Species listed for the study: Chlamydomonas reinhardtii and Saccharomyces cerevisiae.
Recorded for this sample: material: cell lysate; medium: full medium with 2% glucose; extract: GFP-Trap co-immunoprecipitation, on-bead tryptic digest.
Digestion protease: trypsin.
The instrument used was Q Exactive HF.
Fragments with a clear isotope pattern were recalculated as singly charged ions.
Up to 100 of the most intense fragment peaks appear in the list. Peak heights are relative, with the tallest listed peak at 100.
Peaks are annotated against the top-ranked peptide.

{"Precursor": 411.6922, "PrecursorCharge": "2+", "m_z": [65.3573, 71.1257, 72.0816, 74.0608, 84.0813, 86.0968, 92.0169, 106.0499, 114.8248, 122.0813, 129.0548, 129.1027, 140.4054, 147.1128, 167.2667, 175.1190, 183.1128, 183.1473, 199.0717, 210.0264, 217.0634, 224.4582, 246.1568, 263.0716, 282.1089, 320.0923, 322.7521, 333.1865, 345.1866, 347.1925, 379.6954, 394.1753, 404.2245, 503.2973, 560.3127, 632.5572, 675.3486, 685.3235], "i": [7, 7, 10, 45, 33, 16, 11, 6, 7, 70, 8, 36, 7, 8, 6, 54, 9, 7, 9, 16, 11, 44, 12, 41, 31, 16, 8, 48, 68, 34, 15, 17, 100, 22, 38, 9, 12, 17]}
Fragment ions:
- 175.1190: y1
- 246.1568: y2
- 333.1865: y3
- 404.2245: y4
- 503.2973: y5
- 560.3127: y6
- 675.3486: y7
- 263.0716: b2
- 320.0923: b3
- 199.0717: b2-CH4SO
- 379.6954: prec-CH4SO(2+)
- 72.0816: immonium V
Putative peptide: M[+15.9949]DGVASAR
Estimated probability: 0.99
Modified residues: oxidation on M1 | Theoretical neutral mass: 821.3702 Da | Precursor error: -0.4 ppm | Protein match: Glutamate--tRNA ligase, cytoplasmic (GUS1, P46655) | Position in protein: 308-315 | Protein's organism: Saccharomyces cerevisiae